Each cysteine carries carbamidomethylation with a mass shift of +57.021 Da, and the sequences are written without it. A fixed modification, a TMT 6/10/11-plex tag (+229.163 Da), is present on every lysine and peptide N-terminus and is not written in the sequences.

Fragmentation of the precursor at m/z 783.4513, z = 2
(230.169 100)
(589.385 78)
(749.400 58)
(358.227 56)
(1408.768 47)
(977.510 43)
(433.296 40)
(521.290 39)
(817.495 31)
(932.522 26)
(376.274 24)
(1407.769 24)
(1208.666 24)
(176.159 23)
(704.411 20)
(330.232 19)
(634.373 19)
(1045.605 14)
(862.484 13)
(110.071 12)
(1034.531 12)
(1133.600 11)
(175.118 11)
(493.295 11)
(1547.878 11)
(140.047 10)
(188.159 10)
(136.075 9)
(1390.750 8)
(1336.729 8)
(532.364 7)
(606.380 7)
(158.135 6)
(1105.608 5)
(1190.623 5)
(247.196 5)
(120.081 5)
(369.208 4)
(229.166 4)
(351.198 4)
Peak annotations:
| m/z | ion |
|---|---|
| 376.274 | y1 |
| 433.296 | y2 |
| 532.364 | y3 |
| 589.385 | y4 |
| 704.411 | y5 |
| 817.495 | y6 |
| 932.522 | y7 |
| 1045.605 | y8 |
| 1208.666 | y9 |
| 358.227 | b1 |
| 521.290 | b2 |
| 634.373 | b3 |
| 749.400 | b4 |
| 862.484 | b5 |
| 977.510 | b6 |
| 1034.531 | b7 |
| 1133.600 | b8 |
| 1190.623 | b9 |
| 330.232 | a1 |
| 493.295 | a2 |
| 606.380 | a3 |
| 1105.608 | a8 |
| 136.075 | Imm-Y |
| 230.169 | whole tag |
Proposed peptide: QYIDIDGVGK, very high, 99%
Modifications: only the fixed ones
Calculated monoisotopic mass: 1564.8867 Da
Precursor error: +0.9 ppm
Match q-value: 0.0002

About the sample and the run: The sample was taken from Nematostella vectensis. The study defines the extracellular matrix proteome (matrisome) of the sea anemone Nematostella vectensis and how it changes across life stages. Decellularized mesoglea from planula larvae (3 dpf), primary polyps (10 dpf) and adults was analysed in biological triplicates by TMT9plex quantitative proteomics with high pH fractionation. Conditions of this sample: material: decellularized mesoglea (extracellular matrix). The proteins underwent trypsin digestion. Instrument for these spectra: Q Exactive.